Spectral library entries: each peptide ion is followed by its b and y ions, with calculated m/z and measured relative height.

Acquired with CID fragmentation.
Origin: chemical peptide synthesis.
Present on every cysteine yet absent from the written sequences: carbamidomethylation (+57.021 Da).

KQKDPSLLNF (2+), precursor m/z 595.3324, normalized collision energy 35
[166.086]=1 = y1
[257.161]=81 = b2
[280.129]=399 = y2
[299.171]=7 = b5++
[385.256]=134 = b3
[393.213]=124 = y3
[399.229]=77 = b7++
[455.771]=482 = b8++
[500.283]=553 = b4
[506.297]=77 = y4
[512.793]=710 = b9++
[531.285]=65 = y9++
[597.336]=10 = b5
[684.367]=69 = b6
[690.382]=972 = y6
[797.452]=430 = b7
[805.409]=143 = y7
[910.536]=1000 = b8
[933.504]=259 = y8
[1024.579]=37 = b9
[1061.563]=429 = y9

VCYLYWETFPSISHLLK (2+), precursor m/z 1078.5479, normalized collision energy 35
[373.281]=8 = y3
[423.170]=73 = b3
[510.340]=26 = y4
[521.308]=1 = y9++
[536.254]=36 = b4
[597.372]=102 = y5
[636.353]=8 = y11++
[699.317]=94 = b5
[710.456]=24 = y6
[729.393]=7 = y12++
[797.488]=38 = y7
[810.925]=30 = y13++
[867.467]=33 = y14++
[885.396]=128 = b6
[892.411]=4 = b14++
[894.541]=1000 = y8
[948.953]=104 = b15++
[948.998]=104 = y15++
[1005.495]=26 = b16++
[1014.439]=140 = b7
[1029.014]=14 = y16++
[1041.609]=360 = y9
[1115.487]=86 = b8
[1142.657]=414 = y10
[1262.555]=158 = b9
[1271.699]=449 = y11
[1359.608]=18 = b10
[1446.640]=4 = b11
[1457.779]=616 = y12
[1559.724]=14 = b12
[1620.842]=273 = y13
[1646.756]=7 = b13
[1733.926]=63 = y14
[1783.815]=28 = b14
[1896.899]=72 = b15
[1896.990]=72 = y15

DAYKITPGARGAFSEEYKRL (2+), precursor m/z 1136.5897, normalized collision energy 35
[350.135]=14 = b3
[416.298]=15 = y3
[478.230]=22 = b4
[537.291]=2 = b10++
[565.801]=3 = b11++
[579.361]=302 = y4
[591.314]=99 = b5
[600.306]=2 = y10++
[601.320]=2 = b12++
[678.357]=9 = y11++
[692.361]=76 = b6
[708.404]=269 = y5
[718.370]=6 = b14++
[742.386]=5 = y13++
[782.891]=31 = b15++
[789.414]=8 = b7
[790.913]=156 = y14++
[837.446]=31 = y6
[841.436]=97 = y15++
[846.436]=12 = b8
[847.413]=13 = b16++
[897.979]=68 = y16++
[917.473]=19 = b9
[924.479]=49 = y7
[928.944]=20 = b17++
[962.026]=75 = y17++
[992.992]=78 = b18++
[1043.558]=109 = y18++
[1071.042]=1000 = b19++
[1071.547]=1000 = y8
[1073.574]=148 = b10
[1130.595]=4 = b11
[1142.584]=25 = y9
[1199.605]=240 = y10
[1201.632]=47 = b12
[1348.701]=32 = b13
[1355.707]=11 = y11
[1426.744]=14 = y12
[1435.733]=15 = b14
[1483.765]=5 = y13
[1564.775]=498 = b15
[1580.818]=49 = y14
[1681.866]=21 = y15
[1693.818]=221 = b16
[1794.950]=6 = y16
[1856.881]=23 = b17
[1923.045]=3 = y17
[1984.976]=84 = b18

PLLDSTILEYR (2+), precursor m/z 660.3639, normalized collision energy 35
[211.144]=169 = b2
[324.228]=113 = b3
[338.182]=288 = y2
[347.200]=1 = y5++
[439.255]=342 = b4
[441.240]=1 = y7++
[467.225]=190 = y3
[526.287]=66 = b5
[555.295]=9 = y9++
[580.309]=351 = y4
[611.838]=42 = y10++
[627.335]=51 = b6
[693.393]=206 = y5
[740.419]=79 = b7
[794.441]=204 = y6
[853.503]=70 = b8
[881.473]=455 = y7
[982.546]=112 = b9
[996.500]=636 = y8
[1109.584]=1000 = y9
[1145.609]=22 = b10
[1222.668]=104 = y10

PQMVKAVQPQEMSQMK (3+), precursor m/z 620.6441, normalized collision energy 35
[226.119]=156 = b2
[247.126]=3 = y4++
[278.153]=18 = y2
[312.646]=5 = y5++
[328.183]=193 = b6++
[357.159]=56 = b3
[377.718]=20 = b7++
[406.212]=18 = y3
[441.747]=84 = b8++
[456.228]=119 = b4
[489.723]=618 = y8++
[490.273]=357 = b9++
[493.244]=62 = y4
[554.303]=102 = b10++
[584.323]=61 = b5
[603.286]=90 = y10++
[624.284]=17 = y5
[638.805]=9 = y11++
[655.360]=24 = b6
[684.344]=34 = b12++
[702.852]=87 = y12++
[727.860]=31 = b13++
[752.387]=189 = y13++
[753.327]=214 = y6
[754.428]=148 = b7
[791.889]=40 = b14++
[817.907]=1000 = y14++
[857.410]=30 = b15++
[881.386]=136 = y7
[881.936]=136 = y15++
[882.487]=450 = b8
[978.438]=652 = y8
[979.539]=304 = b9
[1106.497]=22 = y9
[1107.598]=11 = b10
[1205.565]=10 = y10
[1236.641]=1 = b11
[1276.602]=10 = y11
[1404.697]=1 = y12
[1503.766]=1 = y13

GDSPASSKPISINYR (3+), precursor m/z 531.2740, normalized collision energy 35
[173.056]=57 = b2
[175.119]=77 = y1
[226.616]=22 = y3++
[260.088]=126 = b3
[283.158]=78 = y4++
[326.674]=181 = y5++
[338.182]=83 = y2
[357.140]=80 = b4
[365.672]=37 = b8++
[383.216]=34 = y6++
[414.198]=54 = b9++
[428.178]=120 = b5
[431.743]=1000 = y7++
[452.225]=423 = y3
[470.740]=157 = b10++
[495.790]=469 = y8++
[514.256]=378 = b11++
[515.210]=145 = b6
[539.306]=375 = y9++
[565.309]=261 = y4
[570.798]=44 = b12++
[582.822]=750 = y10++
[602.242]=44 = b7
[618.341]=717 = y11++
[652.341]=446 = y5
[666.867]=830 = y12++
[709.352]=32 = b14++
[710.383]=284 = y13++
[730.337]=121 = b8
[765.425]=91 = y6
[767.897]=57 = y14++
[827.389]=11 = b9
[862.478]=146 = y7
[940.473]=34 = b10
[990.573]=2 = y8
[1027.505]=6 = b11